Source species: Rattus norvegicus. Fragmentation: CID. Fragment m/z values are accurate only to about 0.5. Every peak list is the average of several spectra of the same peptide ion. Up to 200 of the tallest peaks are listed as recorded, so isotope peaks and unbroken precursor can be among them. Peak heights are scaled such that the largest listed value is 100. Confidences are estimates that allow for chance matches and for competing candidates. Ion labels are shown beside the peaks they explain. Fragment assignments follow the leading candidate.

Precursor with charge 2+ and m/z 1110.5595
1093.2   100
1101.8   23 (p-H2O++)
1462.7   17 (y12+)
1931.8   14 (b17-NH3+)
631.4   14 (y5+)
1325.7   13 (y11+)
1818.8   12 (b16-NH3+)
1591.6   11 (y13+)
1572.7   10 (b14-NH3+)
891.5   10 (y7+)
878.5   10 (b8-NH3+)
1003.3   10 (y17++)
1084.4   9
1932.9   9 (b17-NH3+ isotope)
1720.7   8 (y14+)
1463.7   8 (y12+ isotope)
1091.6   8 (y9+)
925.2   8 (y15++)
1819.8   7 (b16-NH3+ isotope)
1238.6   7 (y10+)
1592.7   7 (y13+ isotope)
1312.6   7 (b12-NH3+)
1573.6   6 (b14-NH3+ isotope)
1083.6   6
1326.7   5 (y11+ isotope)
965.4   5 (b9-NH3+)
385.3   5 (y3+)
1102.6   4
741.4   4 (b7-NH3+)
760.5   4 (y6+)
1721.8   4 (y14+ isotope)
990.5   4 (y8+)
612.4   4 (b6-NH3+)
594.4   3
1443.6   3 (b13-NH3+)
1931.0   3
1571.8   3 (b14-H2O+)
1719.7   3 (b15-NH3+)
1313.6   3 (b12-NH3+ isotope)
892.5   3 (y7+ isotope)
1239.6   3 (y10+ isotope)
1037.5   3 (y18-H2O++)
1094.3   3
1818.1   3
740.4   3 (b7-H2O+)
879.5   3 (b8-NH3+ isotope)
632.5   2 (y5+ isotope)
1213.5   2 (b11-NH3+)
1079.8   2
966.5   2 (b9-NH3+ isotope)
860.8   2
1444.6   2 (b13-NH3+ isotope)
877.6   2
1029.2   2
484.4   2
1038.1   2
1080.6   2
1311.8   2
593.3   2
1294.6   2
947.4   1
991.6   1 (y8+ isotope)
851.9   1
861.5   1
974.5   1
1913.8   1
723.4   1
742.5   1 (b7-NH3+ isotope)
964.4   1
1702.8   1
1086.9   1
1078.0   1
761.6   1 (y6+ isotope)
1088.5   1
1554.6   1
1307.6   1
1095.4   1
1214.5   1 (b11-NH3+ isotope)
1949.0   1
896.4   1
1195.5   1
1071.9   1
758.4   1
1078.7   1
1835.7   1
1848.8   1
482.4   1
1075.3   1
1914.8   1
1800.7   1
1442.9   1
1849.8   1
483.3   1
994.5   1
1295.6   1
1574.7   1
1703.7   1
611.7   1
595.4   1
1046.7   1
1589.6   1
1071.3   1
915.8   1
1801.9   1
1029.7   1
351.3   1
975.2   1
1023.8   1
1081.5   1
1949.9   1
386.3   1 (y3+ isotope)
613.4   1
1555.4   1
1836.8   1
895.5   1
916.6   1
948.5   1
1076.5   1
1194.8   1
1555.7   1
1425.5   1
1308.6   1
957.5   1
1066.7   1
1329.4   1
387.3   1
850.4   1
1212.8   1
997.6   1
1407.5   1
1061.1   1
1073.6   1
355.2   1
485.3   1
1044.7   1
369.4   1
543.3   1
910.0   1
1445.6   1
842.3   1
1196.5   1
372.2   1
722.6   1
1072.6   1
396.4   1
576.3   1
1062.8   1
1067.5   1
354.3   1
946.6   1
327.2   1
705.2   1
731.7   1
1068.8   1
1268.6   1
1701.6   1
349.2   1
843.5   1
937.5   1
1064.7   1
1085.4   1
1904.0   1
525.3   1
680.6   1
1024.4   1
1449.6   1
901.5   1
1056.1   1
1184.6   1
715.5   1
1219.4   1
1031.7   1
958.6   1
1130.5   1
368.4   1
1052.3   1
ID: QSGVKEEHSFTVMEFVLPR (very strong, 99%)
Chemical formula: C99H154N26O30S; Calculated mass: 2219.1045 Da; Matched intensity: 59%; Bond coverage: 13 of 18